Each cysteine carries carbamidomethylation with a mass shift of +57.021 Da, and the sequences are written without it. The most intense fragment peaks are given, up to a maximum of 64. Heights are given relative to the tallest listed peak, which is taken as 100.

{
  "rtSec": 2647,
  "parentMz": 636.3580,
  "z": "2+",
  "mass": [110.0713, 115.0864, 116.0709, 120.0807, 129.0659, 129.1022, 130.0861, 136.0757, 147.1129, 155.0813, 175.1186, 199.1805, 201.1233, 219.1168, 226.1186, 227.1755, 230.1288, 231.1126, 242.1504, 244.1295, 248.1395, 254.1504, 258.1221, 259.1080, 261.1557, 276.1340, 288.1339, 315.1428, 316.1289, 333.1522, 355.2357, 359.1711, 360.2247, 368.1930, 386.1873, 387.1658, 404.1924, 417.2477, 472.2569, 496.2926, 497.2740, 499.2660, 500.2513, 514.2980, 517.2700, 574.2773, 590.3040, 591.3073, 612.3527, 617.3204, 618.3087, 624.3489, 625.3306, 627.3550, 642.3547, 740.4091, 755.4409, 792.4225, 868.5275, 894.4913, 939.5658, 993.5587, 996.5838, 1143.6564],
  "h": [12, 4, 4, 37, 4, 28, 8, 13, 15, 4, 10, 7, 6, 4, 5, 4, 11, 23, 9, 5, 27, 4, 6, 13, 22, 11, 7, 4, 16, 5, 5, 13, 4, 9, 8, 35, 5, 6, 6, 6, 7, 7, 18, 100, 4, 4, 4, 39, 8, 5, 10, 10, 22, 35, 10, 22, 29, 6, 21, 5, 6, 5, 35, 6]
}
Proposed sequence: QFGALLQPGVNK
Est. probability: 99%
Alternative assignments: none close
Modifications: none | Calculated monoisotopic mass: 1270.7034 Da | Explained intensity: 76% | Measured neutral mass: 1270.701 Da | Stretches of unproven order: none
Interpreted peaks: y1 +K 147.11 | y2 +N 261.16 | y3 +V 360.22 | y4 +G 417.25 | y5 +P 514.30 | y6 +Q 642.35 | y7 +L 755.44 | y8 +L 868.53 | y9 +A 939.57 | y10 +G 996.58 | y11 +F 1143.66 | b2 +QF 276.13 | b3 +G 333.15 | b4 +A 404.19 | y1-H2O 129.10 | y1-NH3 130.09 | y2-NH3 244.13 | y5-NH3 497.27 | y6-NH3 625.33 | b2-H2O 258.12 | b2-NH3 259.11 | b3-H2O 315.14 | b3-NH3 316.13 | b4-H2O 386.19 | b4-NH3 387.17 | b5-H2O 499.27 | b5-NH3 500.25 | b6-H2O 612.35 | b7-H2O 740.41 | b9-H2O 894.49 | b10-H2O 993.56 | a2 248.14 | precursor-H2O(2+) 627.36 | int(GA) 129.07 | int(PG) 155.08 | int(LL-CO) 199.18 | int(QP) 226.12 | int(LL) 227.18 | int(LQ) 242.15 | int(PGV) 254.15 | int(LLQ) 355.24 | int(PGVN) 368.19 | imm(F) 120.08

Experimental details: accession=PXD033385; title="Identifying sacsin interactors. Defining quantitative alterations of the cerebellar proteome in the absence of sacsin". The study covers Homo sapiens and Mus musculus. Mouse cerebellum lysed in 8 M urea, in-solution trypsin digestion, label-free nLC-ESI-MS/MS on Orbitrap Exploris 480; sacsin immunoprecipitation eluates from differentiated SH-SY5Y cells analysed on Q Exactive HF. Experimental condition: strain: C57BL/6; material: cerebellum; genotype: wild type; extract: whole tissue lysate (8 M urea); method: Orbitrap Exploris 480. The protease used was trypsin. Fragmentation type: HCD.